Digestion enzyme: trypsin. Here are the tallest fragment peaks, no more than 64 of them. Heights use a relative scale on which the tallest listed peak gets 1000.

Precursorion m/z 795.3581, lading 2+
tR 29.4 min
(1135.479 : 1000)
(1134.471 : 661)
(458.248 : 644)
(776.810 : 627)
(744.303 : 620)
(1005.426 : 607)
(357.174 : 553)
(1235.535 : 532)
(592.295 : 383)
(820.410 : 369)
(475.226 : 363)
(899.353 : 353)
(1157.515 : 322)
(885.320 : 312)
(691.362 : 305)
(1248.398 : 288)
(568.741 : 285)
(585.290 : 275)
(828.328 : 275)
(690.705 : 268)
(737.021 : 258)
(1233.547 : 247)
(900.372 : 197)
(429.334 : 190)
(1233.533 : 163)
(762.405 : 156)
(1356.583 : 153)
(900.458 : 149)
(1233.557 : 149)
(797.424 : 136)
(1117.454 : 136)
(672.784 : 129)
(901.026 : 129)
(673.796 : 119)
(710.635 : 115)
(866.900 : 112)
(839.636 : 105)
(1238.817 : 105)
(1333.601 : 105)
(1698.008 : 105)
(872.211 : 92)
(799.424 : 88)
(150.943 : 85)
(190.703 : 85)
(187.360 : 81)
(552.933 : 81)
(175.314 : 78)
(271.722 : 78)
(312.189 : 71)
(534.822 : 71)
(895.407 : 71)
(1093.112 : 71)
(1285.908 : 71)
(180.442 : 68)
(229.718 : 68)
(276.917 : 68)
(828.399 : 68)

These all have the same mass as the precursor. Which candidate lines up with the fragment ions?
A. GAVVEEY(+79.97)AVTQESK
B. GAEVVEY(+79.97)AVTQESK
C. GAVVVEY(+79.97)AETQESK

B - GAEVVEY(+79.97)AVTQESK.

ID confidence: high
Peak identities:
  357.174 b4
  585.290 b6
  592.295 y5
  691.362 y6
  762.405 y7
  828.328 b7
  899.353 b8
  1005.426 y8
  1117.454 y9-NH3
  1134.471 y9
  1233.533 y10
  1356.583 b12